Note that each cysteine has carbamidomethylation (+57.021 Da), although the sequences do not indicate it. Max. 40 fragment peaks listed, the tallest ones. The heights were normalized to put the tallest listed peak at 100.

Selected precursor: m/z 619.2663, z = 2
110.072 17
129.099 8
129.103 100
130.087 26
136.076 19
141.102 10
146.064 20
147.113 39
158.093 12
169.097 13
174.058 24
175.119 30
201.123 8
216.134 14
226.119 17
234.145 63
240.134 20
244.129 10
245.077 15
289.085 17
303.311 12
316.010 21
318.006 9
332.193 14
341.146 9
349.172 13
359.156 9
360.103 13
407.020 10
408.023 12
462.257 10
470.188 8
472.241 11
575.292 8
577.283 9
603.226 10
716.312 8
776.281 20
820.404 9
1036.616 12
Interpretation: [+42.0106]-MDEDKDIDSK
Estimated probability: 0.99
Modified residues: acetylation on the N-terminus | Molecular formula: C49H80N12O23S | Theoretical neutral mass: 1236.5180 Da | Explained intensity: 56% | Cleavages seen: 8 of 9 | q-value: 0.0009 | Species: Mus musculus
Fragment ions:
- y1-H2O, 129.103
- y1-NH3, 130.087
- a1, 146.064
- y1, 147.113
- b1, 174.058
- y2-H2O, 216.134
- y2, 234.145
- b2, 289.085
- y3, 349.172
- int(DKD), 359.156
- int(DED), 360.103
- y4, 462.257
- int(DKDI), 472.241
- y5, 577.283
- b6, 776.281
- y7, 820.404

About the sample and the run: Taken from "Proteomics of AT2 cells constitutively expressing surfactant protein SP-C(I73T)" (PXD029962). Organism(s): Mus musculus. Recorded for this sample: strain: C57BL/6J; material: isolated lung alveolar type 2 cells; genotype: wild type (WT/CreERT). Protease used: trypsin. The measurements used Q Exactive HF as the mass spectrometer and HCD for fragmentation.